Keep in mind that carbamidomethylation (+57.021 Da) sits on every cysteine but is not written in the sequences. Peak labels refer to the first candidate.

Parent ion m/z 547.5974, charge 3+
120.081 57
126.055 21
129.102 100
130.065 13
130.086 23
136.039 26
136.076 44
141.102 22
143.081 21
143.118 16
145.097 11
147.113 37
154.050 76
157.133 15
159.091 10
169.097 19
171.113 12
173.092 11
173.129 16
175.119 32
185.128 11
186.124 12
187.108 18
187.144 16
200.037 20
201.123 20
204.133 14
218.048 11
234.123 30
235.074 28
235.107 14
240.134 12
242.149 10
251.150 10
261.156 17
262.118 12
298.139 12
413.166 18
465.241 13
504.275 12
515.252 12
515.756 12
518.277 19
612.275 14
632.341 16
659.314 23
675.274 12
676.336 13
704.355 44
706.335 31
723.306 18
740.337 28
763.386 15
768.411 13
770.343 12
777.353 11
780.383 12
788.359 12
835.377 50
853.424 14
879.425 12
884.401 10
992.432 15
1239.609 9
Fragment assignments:
ion	m/z
y1	147.113
y2	204.133
y4	465.241
y5	612.275
y6	740.337
y7	853.424
b5	675.274
b6	788.359
b8(2+)	515.252
y1-H2O	129.102
y1-NH3	130.086
y2-H2O	186.124
y2-NH3	187.108
y6-CH4SO	676.336
y6-NH3	723.306
b2-H2O	240.134
b6-H2O	770.343
b7-NH3	884.401
imm(F)	120.081
b8(2+) isotope	515.756
Ranked matches:
1. EKCEQIIQM(ox)FNGK | 99%
Modified residues: oxidation on M9 | Theoretical neutral mass: 1639.7698 Da | Precursor mass error: +0.3 ppm | Explained intensity: 33% | Backbone bonds with an ion: 7 of 12 | Precursor neutral mass: 1639.770 Da

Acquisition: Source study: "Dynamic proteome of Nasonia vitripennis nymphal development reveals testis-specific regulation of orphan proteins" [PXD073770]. The sample derives from Nasonia vitripennis. The sample was digested using trypsin. Acquisition was done on Q Exactive HF.